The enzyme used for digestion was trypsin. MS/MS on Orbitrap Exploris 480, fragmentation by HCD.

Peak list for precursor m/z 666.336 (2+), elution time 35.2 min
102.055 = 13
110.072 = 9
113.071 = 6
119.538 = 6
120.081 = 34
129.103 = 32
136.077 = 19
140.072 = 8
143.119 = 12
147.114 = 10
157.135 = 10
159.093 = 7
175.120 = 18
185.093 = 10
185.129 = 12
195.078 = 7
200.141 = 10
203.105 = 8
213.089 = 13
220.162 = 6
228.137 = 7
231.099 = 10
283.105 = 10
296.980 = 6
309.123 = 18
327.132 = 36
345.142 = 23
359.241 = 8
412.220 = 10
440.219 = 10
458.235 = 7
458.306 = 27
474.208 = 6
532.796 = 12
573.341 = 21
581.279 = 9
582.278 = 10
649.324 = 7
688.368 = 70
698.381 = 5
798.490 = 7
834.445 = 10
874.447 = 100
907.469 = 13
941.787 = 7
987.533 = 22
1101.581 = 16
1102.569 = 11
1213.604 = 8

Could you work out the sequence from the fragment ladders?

The precursor is at m/z 666.336, its charge is 2+, and its neutral mass is 1330.657 Da.

Starting from water plus a proton (19.018), the y series reads from the C-terminus:
y1 175.120: +156.102 = R
y3 359.241: +184.121 = maybe A + L/I; order not shown
y4 458.306: +99.065 = V
y5 573.341: +115.035 = D
y6 688.368: +115.027 = D
y7 874.447: +186.079 = W
y8 987.533: +113.086 = L/I
y9 1101.581: +114.048 = N
Between the last y ion and the whole peptide (MH+): 230.08 = maybe E + T; order not shown

b series, N-terminal end first, starting from the mass of a proton (1.007):
b2 231.099: +230.092 = maybe E + T, or M + V; order not shown
b3 345.142: +114.043 = N

So far the sequence reads [230.092]NLWDDV[184.121]R, with masses in place of the unread parts. L = Leu or Ile.

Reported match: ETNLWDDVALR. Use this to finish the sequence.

230.092 Da is ET, whose residues add up to 230.090.
184.121 Da is AL, whose residues add up to 184.121.
Calculated mass 1330.652 Da; observed 1330.657 Da.

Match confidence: 99%
Annotation: y1 +R (175.120), y3 +AL (359.241), y4 +V (458.306), y5 +D (573.341), y6 +D (688.368), y7 +W (874.447), y8 +L (987.533), y9 +N (1101.581), b2 +ET (231.099), b3 +N (345.142), b2-H2O (213.089), b3-H2O (327.132), b4-H2O (440.219), a1 (102.055), a2 (203.105), internal AL-CO (157.135), internal AL (185.129), internal NL-CO (200.141), internal NL (228.137), Imm-W (159.093)